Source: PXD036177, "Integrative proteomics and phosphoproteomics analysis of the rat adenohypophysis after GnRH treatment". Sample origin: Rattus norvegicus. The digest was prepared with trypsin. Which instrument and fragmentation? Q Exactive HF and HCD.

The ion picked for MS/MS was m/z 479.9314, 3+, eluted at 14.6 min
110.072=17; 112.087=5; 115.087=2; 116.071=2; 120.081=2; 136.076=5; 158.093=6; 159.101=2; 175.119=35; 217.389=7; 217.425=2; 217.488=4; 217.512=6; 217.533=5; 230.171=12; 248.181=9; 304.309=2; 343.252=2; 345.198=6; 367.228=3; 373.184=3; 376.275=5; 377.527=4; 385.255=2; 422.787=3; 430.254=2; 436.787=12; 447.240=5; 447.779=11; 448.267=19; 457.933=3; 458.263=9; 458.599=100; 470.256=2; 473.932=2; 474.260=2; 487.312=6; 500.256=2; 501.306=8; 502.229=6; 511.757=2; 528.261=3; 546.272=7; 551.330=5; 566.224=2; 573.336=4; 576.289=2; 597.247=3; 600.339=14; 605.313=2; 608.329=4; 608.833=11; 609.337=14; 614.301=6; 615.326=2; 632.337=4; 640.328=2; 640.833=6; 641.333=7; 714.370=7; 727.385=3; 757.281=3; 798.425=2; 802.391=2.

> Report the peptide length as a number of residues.
Residue count: 8.

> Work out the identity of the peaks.
  175.119 y1 +R
  566.224 y4 +EM[+15.9949]D
  343.252 b1 +[+229.1629]-I
  436.787 b4²⁺ +K[+229.1629]GD
  501.306 b5²⁺ +E
  632.337 b7²⁺ +M[+15.9949]D
  158.093 y1-NH3
  373.184 y3-CH4SO
  502.229 y4-CH4SO
  458.599 precursor-CH4SO³⁺
  473.932 precursor-H2O³⁺
  474.260 precursor-NH3³⁺
  112.087 Imm-R-NH3
  230.171 intact tag

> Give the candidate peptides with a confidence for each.
[+229.1629]-IK[+229.1629]GDEM[+15.9949]DR
Chance of being right: 90%

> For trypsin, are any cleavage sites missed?
1, C-terminal to K2.

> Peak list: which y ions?
y1 and y4.

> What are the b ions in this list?
b1, b4, b5 and b7.